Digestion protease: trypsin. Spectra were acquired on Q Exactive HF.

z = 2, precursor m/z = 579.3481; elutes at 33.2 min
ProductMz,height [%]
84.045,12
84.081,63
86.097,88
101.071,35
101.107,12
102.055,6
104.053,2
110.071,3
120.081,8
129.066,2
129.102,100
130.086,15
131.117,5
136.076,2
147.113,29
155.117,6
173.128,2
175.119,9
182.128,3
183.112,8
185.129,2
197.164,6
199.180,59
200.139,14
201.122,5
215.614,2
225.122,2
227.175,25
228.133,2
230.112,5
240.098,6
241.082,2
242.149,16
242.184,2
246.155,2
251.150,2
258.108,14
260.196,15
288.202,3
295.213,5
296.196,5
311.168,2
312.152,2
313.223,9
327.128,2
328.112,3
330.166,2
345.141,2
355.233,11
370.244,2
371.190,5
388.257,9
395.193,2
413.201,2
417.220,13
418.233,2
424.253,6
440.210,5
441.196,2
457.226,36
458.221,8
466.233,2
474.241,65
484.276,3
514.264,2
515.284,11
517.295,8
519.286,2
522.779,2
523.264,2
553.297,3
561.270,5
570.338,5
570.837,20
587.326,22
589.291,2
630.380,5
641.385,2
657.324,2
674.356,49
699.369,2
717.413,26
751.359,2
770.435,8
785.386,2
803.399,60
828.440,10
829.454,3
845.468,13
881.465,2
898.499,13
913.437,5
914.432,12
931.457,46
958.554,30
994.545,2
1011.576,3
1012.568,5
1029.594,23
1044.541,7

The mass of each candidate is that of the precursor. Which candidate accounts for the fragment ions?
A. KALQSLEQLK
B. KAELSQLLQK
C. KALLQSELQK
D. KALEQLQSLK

The answer is A.

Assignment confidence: almost certain, 99%
Peak assignments:
147.113  y1
260.196  y2
388.257  y3
517.295  y4
630.380  y5
717.413  y6
845.468  y7
958.554  y8
1029.594  y9
200.139  b2
313.223  b3
770.435  b7
898.499  b8
1011.576  b9
129.102  y1-H2O
130.086  y1-NH3
242.184  y2-H2O
370.244  y3-H2O
828.440  y7-NH3
1012.568  y9-NH3
182.128  b2-H2O
183.112  b2-NH3
295.213  b3-H2O
296.196  b3-NH3
424.253  b4-NH3
881.465  b8-NH3
994.545  b9-NH3
101.107  a1
570.338  precursor-H2O²⁺
570.837  precursor-NH3²⁺
312.152  int. SLE-H2O
330.166  int. SLE
371.190  int. LEQ
458.221  int. QSLE
84.045  imm(E-H2O)
84.081  imm(K-NH3)
86.097  imm(L/I)
101.071  imm(Q)
102.055  imm(E)
Another precursor seems to contribute: ILQESLGGNAR (2+, m/z 579.32): y1 175.119, b2 227.175, y2 246.155, b3 355.233, y4 417.220, y5 474.241, b4 484.276, y6 587.326, y7 674.356, y8 803.399, y9 931.457, y10 1044.541